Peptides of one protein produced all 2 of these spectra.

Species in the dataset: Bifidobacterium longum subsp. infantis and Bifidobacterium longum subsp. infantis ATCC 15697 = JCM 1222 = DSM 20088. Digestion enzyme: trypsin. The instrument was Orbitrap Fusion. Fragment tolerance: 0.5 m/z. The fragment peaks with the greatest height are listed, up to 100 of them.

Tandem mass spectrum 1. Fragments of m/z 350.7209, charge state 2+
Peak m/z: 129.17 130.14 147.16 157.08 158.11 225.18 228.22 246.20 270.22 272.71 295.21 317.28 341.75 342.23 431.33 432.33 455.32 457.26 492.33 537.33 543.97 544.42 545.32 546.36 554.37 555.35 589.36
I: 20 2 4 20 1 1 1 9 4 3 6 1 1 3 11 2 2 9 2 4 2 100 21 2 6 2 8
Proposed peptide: GVLNAVK
ID confidence: high
Other possibilities: none
Identified fragments:
147.16 → y1
246.20 → y2
317.28 → y3
431.33 → y4
544.42 → y5
272.71 → y5++
157.08 → b2
270.22 → b3
455.32 → b5
554.37 → b6
537.33 → b6-NH3
129.17 → a2 or y1-H2O
432.33 → y4 isotope
545.32 → y5 isotope
555.35 → b6 isotope

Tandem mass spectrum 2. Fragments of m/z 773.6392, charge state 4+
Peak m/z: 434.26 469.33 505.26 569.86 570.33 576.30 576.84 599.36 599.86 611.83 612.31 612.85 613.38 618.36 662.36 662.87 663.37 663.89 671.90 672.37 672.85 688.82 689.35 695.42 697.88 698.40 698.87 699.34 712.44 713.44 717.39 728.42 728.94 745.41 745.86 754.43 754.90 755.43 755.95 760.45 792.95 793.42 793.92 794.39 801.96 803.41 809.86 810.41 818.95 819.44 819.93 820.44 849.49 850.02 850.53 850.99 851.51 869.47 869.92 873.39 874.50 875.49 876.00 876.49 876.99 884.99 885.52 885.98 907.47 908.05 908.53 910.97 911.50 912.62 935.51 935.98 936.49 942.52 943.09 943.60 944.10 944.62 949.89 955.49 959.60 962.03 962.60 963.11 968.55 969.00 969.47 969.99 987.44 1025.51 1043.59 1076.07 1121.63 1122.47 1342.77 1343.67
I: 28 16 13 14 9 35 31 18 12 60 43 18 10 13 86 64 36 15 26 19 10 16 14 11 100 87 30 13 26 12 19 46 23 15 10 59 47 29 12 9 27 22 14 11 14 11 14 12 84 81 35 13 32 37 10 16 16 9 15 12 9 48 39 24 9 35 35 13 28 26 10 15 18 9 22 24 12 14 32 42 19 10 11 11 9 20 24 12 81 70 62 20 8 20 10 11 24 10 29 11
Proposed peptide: LNQIGSVTETLDAIELATANGYTSMVSHR
ID confidence: high
Other possibilities: none
Identified fragments:
576.30 → y10++
611.83 → y11++
662.36 → y12++
697.88 → y13++
754.43 → y14++
818.95 → y15++
875.49 → y16++
910.97 → y17++
968.55 → y18++
469.33 → b4
712.44 → b7
942.52 → b9
1043.59 → b10
1342.77 → b13
728.42 → b14++
792.95 → b15++
849.49 → b16++
884.99 → b17++
935.51 → b18++
713.44 → b7 isotope
1343.67 → b13 isotope

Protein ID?
Enolase (eno, B7GTK2, Bifidobacterium longum).

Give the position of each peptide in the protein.
GVLNAVK (63-69), LNQIGSVTETLDAIELATANGYTSMVSHR (338-366).

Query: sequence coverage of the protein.
In residues: 36 of 432, or 8%.